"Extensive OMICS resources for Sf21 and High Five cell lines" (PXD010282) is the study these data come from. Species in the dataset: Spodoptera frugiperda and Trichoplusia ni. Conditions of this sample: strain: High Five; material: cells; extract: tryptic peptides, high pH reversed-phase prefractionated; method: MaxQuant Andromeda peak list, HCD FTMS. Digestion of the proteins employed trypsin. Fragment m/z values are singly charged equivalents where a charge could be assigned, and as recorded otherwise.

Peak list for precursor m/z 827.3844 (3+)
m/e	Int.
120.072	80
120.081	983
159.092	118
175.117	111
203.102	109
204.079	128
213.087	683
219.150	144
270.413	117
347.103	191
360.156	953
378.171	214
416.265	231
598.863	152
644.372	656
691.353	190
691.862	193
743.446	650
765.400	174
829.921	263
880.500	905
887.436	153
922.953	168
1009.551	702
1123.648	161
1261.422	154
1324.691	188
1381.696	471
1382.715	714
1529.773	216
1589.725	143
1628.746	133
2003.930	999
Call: ETFVC[Carbamidomethyl]ADEFGSDLEHVEVLQR (almost certain)
Modified residues: carbamidomethylation on C5
Chemical formula: C107H162N28O38S
Mass error: -0.5 ppm
Intensity explained: 72%
Bond coverage: 10 of 20
Neutral mass: 2479.131 Da
Annotation:
| m/z | ion |
|---|---|
| 2003.930 | y17 |
| 120.081 | immonium F |
| 360.156 | b3-H2O |
| 880.500 | y7 |
| 1009.551 | y8 |
| 213.087 | b2-H2O |
| 644.372 | y5 |
| 743.446 | y6 |
| 1381.696 | y12 |
| 416.265 | y3 |
| 378.171 | b3 |
| 347.103 | int C[Carbamidomethyl]AD |
| 691.353 | y12++ |
| 1324.691 | y11 |
| 175.117 | y1 |
| 203.102 | a2 |